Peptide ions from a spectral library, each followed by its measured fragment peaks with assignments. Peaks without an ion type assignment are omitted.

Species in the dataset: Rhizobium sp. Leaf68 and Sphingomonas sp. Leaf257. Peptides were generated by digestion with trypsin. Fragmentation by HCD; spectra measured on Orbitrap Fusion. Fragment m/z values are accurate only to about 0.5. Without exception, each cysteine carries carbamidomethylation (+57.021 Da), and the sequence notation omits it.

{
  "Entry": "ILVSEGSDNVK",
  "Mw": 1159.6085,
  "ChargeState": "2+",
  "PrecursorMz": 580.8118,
  "mz_values": [227.2,199.2,835.4,934.5,619.3,748.4,935.4,836.4,1047.5,360.2,326.2,562.3,817.4,916.4,749.3,620.3,730.3,475.3,246.2,147.1,572.0,418.3,563.3,395.3,731.1,1048.4],
  "intensity_values": [1.000,0.876,0.754,0.630,0.353,0.179,0.122,0.119,0.097,0.063,0.058,0.046,0.045,0.040,0.037,0.037,0.033,0.029,0.029,0.027,0.022,0.021,0.021,0.020,0.015,0.013],
  "assignment": ["b2","a2","y8","y9","y6","y7","y9 M+1","y8 M+1","y10","y3","b3","y5","y8-18","y9-18","y7 M+1","y6 M+1","y7-18","y4","y2","y1","precursor-18(2+)","y8(2+)","y5 M+1","b4-18","y7-18 M+1","y10 M+1"]
}
Confidence in the match: almost certain, 99%

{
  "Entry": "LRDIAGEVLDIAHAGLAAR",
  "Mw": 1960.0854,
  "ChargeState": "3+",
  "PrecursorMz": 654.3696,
  "mz_values": [695.4,558.4,348.3,755.5,487.3,1082.6,766.5,440.4,854.5,702.4,542.0,175.1,285.2,767.5,598.8,554.3,994.5,559.3,229.1,1083.7,648.5,488.4,569.3,484.4,300.2],
  "intensity_values": [1.000,0.938,0.835,0.746,0.701,0.700,0.630,0.473,0.464,0.401,0.343,0.316,0.316,0.296,0.294,0.288,0.285,0.281,0.249,0.234,0.233,0.208,0.208,0.202,0.202],
  "assignment": ["y7","y6","y7(2+)","b7","y5","b10","y8","y9(2+)","b8","b13(2+)","b10(2+)","y1","b5(2+)","y8 M+1","b11(2+)","y11(2+)","y10","y6 M+1","y2-17","b10 M+1","precursor-18(3+)","y5 M+1","b5","b9(2+)","y3-17"]
}
Confidence in the match: almost certain, 99%

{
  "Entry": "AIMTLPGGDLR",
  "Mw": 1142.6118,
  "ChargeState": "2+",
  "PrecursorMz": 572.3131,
  "mz_values": [614.3,288.2,157.1,399.2,185.1,828.5,615.3,417.2,727.4,959.5,307.7,512.3,271.1,175.2,316.2,517.3,960.4,829.5,597.2,400.1,471.3,728.4],
  "intensity_values": [1.000,0.297,0.209,0.174,0.160,0.151,0.133,0.119,0.094,0.092,0.073,0.065,0.046,0.036,0.034,0.029,0.028,0.027,0.025,0.023,0.022,0.017],
  "assignment": ["y6","y2 or a3","a2 or y1-18","b4-18","b2","y8","y6 M+1","b4","y7","y9","y6(2+)","b5-18","y2-17","y1","b3","y5","y9 M+1","y8 M+1","y6-17","b4-18 M+1","y9-18(2+)","y7 M+1"]
}
Confidence in the match: almost certain, 99%

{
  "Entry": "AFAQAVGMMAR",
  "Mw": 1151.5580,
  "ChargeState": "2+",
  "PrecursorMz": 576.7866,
  "mz_values": [565.3,735.4,664.3,191.1,219.1,934.4,120.1,863.4,290.2,736.3,377.2,566.3,665.3,508.3,846.5,175.2,489.3,418.2,935.4,472.3,401.2,864.5,246.1,548.3,229.2,360.1,917.4,461.3,390.3,378.3,847.5,473.2,845.4],
  "intensity_values": [1.000,0.970,0.772,0.608,0.589,0.354,0.340,0.319,0.180,0.177,0.134,0.129,0.128,0.127,0.116,0.105,0.098,0.094,0.089,0.085,0.083,0.071,0.058,0.042,0.040,0.036,0.035,0.032,0.032,0.032,0.031,0.026,0.026],
  "assignment": ["y5","y7","y6","a2","b2","y9","Imm-F","y8","b3","y7 M+1","y3","y5 M+1","y6 M+1","y4","y8-17","y1","b5","b4","y9 M+1","b5-17","b4-17","y8 M+1","y2","y5-17","y2-17","y3-17","y9-17","a5","a4","y3 M+1","y8-17 M+1","b5-17 M+1","y8-18"]
}
Confidence in the match: almost certain, 99%